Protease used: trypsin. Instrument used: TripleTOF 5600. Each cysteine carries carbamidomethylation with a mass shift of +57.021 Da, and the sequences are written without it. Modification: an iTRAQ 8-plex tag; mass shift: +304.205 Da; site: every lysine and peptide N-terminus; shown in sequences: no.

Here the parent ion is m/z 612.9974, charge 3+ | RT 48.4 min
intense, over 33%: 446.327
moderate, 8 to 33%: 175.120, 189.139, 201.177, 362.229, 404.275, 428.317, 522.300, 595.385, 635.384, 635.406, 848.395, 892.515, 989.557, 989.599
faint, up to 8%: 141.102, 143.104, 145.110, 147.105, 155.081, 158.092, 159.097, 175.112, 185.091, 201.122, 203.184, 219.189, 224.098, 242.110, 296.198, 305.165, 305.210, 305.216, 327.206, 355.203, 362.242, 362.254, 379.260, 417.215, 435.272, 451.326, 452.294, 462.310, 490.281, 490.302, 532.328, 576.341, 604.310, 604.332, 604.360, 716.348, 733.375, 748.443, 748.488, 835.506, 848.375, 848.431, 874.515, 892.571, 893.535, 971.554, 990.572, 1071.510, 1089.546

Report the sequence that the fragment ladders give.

The precursor ion (m/z 612.9974, charge 3+) has a neutral mass of 1835.970 Da.

For the y series, read from the C-terminus and start from water plus a proton (19.018):
y1 175.120: +156.102 = R
y3 435.272: +260.152 = a gap that may be F + L/I (this step gives no order)
y4 522.300: +87.028 = S
y5 635.384: +113.084 = L/I
y7 835.506: +200.122 = a gap that may be L/I + S, or T + V (this step gives no order)
y8 892.515: +57.009 = G
y9 989.557: +97.042 = P
Gap between the last y ion and the whole peptide (MH+): 847.42 = unidentified residues

Beginning at a proton (1.007), read the b ions from the N-terminus:
b1 362.229: +361.222 = G with the terminal +304.21
b2 490.302: +128.073 = Q
b3 604.332: +114.030 = N
b4 733.375: +129.043 = E
b5 848.395: +115.020 = D

The steps fix GQNEDPG[200.122]LS[260.152]R, where a mass stands for residues that they leave open. I and L are not distinguished.

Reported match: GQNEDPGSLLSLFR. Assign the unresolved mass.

200.122 = SL (calculated 200.116)
260.152 = LF (calculated 260.152)
The whole peptide comes to 1835.968 Da, against 1835.970 measured.

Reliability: 99%
Interpreted peaks:
989.56  y9
175.12  y1
848.40  b5
522.30  y4
635.38  y5
892.52  y8
362.23  b1
490.30  b2
604.33  b3
242.11  internal PGS
835.51  y7
305.17  y2-NH3
435.27  y3
716.35  b4-NH3
1071.51  b8-H2O
576.34  a3
971.55  y9-H2O
733.38  b4
874.52  y8-H2O
305.21  whole tag
158.09  y1-NH3